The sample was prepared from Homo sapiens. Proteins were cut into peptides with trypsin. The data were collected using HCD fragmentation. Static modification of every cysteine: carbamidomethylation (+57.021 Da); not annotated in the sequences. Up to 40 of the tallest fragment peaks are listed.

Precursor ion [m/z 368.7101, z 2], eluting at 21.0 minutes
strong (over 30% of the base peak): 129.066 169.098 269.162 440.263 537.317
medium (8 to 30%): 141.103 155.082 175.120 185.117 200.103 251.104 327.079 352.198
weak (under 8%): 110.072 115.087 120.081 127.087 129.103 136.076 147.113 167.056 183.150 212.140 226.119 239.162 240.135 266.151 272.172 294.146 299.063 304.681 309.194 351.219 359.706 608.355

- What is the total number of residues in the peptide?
  It contains 8 residues.

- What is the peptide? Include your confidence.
  GAAPAPPR [98%]

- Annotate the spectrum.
  y1: 175.120
y2: 272.172
y4: 440.263
y5: 537.317
y5^2: 269.162
y6: 608.355
y6^2: 304.681
b2: 129.066
b3: 200.103
y3-17: 352.198
parent-18^2: 359.706
internal AP-28: 141.103
internal AP: 169.098
internal AAP: 240.135
internal PAP: 266.151

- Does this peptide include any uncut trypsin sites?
  It has none.